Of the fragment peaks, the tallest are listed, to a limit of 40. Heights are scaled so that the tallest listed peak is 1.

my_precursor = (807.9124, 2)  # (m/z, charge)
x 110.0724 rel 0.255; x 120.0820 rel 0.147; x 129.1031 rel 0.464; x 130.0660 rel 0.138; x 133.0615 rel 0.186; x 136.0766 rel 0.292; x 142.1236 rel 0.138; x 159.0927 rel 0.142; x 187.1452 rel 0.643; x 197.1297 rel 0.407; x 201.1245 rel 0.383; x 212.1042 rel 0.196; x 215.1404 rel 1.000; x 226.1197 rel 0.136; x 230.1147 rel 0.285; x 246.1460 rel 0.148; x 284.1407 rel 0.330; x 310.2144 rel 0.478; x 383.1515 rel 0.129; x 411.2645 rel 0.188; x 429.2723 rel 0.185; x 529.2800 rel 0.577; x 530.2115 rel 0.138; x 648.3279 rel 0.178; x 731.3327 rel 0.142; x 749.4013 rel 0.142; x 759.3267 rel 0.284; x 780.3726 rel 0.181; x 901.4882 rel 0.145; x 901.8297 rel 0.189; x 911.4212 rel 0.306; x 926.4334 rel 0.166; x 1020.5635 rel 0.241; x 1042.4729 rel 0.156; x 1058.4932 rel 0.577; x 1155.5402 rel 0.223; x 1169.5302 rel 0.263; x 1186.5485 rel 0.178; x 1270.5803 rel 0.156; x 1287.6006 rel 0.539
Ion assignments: y1+ (133.06), y2+ (246.15), y4+ (529.28), y7+ (911.42), y8+ (1058.49), y9+ (1186.55), y10+ (1287.60), b2+ (215.14), b4+ (429.27), y9-NH3+ (1169.53), y10-NH3+ (1270.58), b2-H2O+ (197.13), b3-H2O+ (310.21), b4-H2O+ (411.26), a2+ (187.15), internal TQ-H2O (212.10), internal TQ (230.11), internal PW (284.14), internal MNH (383.15), imm H (110.07), imm F (120.08), imm W (159.09)
Assignment: LTITQFMNHPWIN (very strong, 99%)
Bond coverage: 8 of 12 | Protein: MAP kinase-activated protein kinase 3 (MAPKAPK3, Q16644) | Location: 293-305 | Stretches of unproven order: L1-T2, M7-H9, P10-W11

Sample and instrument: Organism: Homo sapiens. Method used for fragmentation: HCD.